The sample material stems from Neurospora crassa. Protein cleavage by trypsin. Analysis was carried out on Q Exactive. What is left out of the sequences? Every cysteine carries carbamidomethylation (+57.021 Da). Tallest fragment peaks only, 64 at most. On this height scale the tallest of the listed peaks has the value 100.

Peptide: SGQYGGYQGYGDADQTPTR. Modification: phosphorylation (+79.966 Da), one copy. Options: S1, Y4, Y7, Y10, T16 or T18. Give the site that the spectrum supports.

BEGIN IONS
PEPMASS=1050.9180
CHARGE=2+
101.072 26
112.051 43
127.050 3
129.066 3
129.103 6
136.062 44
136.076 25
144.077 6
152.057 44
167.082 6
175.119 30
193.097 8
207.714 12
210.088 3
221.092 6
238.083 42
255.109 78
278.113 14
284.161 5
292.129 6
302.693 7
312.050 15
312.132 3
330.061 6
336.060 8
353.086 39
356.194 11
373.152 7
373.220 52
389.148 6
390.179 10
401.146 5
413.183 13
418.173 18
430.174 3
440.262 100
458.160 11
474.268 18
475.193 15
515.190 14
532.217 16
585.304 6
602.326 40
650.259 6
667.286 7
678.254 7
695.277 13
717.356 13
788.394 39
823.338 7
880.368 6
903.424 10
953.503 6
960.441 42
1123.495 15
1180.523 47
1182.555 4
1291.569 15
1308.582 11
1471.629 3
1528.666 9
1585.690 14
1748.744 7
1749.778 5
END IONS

Agreement with b3 at 353.086 and y16 at 1748.744 is found for S1 but not for Y4. Compatible with b3 at 353.086, y14 at 1528.666 and y15 at 1585.690: S1. Not compatible: Y7. Modification at S1 explains b3 at 353.086, y10 at 1123.495 and y11 at 1180.523; modification at Y10 does not. The modification is on S1: S(+79.97)GQYGGYQGYGDADQTPTR.

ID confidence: 0.99
Peak assignments: imm. Q = 101.072, b2-H3PO4 = 127.050, imm. Y = 136.076, y1 = 175.119, internal-YG-CO = 193.097, internal-YG = 221.092, b3-H3PO4 = 255.109, internal-YGG = 278.113, internal-QY = 292.129, b3-NH3 = 336.060, b3 = 353.086, y3-NH3 = 356.194, y3 = 373.220, b4-H3PO4 = 418.173, y4 = 474.268, b5-H3PO4 = 475.193, b6-H3PO4 = 532.217, y5-NH3 = 585.304, y5 = 602.326, b7-H3PO4 = 695.277, y6 = 717.356, y7 = 788.394, b8-H3PO4 = 823.338, y8 = 903.424, y9 = 960.441, y10 = 1123.495, y11 = 1180.523, y12 = 1308.582, y14 = 1528.666, y15 = 1585.690, y16 = 1748.744